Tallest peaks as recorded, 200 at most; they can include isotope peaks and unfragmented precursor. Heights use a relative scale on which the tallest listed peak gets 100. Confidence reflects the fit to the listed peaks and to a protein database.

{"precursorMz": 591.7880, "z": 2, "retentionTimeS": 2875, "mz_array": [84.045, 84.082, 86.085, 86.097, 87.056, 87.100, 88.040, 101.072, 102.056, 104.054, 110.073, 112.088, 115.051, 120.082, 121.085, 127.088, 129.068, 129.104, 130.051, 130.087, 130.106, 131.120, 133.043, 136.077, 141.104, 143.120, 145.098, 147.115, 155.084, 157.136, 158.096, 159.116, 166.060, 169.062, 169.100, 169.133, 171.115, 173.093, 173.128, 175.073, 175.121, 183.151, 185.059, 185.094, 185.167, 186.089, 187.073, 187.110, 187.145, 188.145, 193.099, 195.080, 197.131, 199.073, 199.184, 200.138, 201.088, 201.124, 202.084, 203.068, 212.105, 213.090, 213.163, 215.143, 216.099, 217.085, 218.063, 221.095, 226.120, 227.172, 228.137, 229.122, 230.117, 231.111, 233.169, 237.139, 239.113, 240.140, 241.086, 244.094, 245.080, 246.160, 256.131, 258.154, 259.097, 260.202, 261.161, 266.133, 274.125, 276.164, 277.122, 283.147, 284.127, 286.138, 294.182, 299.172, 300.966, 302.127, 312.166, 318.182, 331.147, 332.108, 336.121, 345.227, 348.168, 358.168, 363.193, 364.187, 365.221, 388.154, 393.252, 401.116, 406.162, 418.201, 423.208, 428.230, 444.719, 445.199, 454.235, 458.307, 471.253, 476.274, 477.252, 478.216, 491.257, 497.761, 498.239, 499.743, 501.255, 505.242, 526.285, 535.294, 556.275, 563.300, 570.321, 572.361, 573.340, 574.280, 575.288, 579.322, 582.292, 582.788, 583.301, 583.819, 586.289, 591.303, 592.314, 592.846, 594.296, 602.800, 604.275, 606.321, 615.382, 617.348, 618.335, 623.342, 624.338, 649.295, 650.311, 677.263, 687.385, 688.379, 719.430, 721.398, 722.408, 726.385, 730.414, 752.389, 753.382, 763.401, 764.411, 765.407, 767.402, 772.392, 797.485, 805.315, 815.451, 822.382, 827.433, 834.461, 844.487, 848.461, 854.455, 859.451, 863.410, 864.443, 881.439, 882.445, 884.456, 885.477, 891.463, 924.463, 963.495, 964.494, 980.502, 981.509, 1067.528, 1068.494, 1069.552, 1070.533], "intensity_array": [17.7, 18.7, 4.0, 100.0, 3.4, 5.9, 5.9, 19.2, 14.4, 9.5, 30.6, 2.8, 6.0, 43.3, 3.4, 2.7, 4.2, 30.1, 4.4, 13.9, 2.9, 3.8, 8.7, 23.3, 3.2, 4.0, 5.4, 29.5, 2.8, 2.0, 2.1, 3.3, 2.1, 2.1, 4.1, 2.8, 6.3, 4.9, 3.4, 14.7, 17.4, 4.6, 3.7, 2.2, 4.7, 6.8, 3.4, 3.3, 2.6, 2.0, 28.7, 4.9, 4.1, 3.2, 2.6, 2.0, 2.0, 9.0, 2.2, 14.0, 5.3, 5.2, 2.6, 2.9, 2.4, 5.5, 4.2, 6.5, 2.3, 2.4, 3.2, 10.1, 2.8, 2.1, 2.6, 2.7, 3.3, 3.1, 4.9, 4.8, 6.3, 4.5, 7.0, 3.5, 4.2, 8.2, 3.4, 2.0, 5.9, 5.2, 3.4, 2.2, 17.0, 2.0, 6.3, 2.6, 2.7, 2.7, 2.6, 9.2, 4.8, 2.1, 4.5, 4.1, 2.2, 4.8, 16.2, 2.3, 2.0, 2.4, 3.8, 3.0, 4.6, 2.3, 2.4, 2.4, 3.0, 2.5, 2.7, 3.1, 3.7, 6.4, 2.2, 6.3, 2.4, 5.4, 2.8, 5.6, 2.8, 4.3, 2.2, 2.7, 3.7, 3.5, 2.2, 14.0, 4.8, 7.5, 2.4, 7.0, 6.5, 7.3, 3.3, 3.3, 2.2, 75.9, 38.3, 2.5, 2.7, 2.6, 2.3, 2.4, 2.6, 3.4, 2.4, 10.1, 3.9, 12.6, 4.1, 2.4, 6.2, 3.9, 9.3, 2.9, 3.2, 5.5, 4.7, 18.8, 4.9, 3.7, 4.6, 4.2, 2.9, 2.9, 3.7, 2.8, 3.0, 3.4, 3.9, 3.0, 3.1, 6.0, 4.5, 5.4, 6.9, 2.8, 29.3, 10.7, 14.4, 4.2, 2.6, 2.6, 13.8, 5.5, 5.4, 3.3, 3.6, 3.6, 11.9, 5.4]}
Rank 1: DSVEEFLSEK [0.99]
Modified residues: none
Formula: C51H79N11O21
Theoretical neutral mass: 1181.5452 Da
Precursor error: +13.7 ppm
Share of listed intensity explained: 34%
Bond coverage: 8 of 9
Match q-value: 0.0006
Protein match: Selenoprotein F (SELENOF, O60613)
Taxon: Homo sapiens
Observed mass: 1181.561 Da
Interpreted peaks: 147.115 y1, 363.193 y3, 476.274 y4, 623.342 y5, 752.389 y6, 881.439 y7, 980.502 y8, 1067.528 y9, 203.068 b2, 129.104 y1-18, 130.087 y1-17, 606.321 y5-17, 863.410 y7-18, 185.059 b2-18, 284.127 b3-18, 88.040 a1, 175.073 a2, 582.788 p-18^2, 388.154 internal EEF-18, 406.162 internal EEF, 445.199 internal SVEE, 84.045 imm(E-18), 84.082 imm(K-17), 86.097 imm(L/I), 102.056 imm(E), 120.082 imm(F), 87.100 imm(L/I)+i, 121.085 imm(F)+i, 130.106 y1-18+i, 882.445 y7+i, 981.509 y8+i

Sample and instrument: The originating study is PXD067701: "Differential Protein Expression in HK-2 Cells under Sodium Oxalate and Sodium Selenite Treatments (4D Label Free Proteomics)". The specimen is from Homo sapiens. The sample: strain: HK-2; material: cells; treatment: sodium oxalate. Digestion enzyme: trypsin. Fragmentation by HCD; spectra measured on Q Exactive.